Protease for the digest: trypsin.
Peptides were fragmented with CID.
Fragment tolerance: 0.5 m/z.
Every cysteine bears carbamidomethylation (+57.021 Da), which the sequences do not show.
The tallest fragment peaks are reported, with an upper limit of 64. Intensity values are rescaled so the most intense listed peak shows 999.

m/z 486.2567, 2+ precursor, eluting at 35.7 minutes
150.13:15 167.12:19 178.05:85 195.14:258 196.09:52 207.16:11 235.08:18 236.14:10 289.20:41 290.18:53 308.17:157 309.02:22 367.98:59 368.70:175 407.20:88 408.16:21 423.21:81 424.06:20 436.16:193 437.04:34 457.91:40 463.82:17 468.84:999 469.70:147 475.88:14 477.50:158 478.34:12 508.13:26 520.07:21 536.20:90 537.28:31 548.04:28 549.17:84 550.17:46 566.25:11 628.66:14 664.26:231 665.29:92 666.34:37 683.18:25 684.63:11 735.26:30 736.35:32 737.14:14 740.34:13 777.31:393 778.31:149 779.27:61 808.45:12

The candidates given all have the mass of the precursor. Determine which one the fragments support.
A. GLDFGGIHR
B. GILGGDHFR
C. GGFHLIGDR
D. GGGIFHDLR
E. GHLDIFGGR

Candidate E, GHLDIFGGR.

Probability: 99%
Fragment ions: 777.31 y7 | 195.14 b2 | 664.26 y6 | 436.16 y4 | 477.50 precursor-H2O++ | 308.17 b3 | 778.31 y7 isotope | 536.20 b5 | 549.17 y5 | 423.21 b4 | 290.18 b3-H2O | 289.20 y3 | 457.91 y8++ | 437.04 y4 isotope | 537.28 b5 isotope | 508.13 a5 | 683.18 b6 | 424.06 b4 isotope | 740.34 b7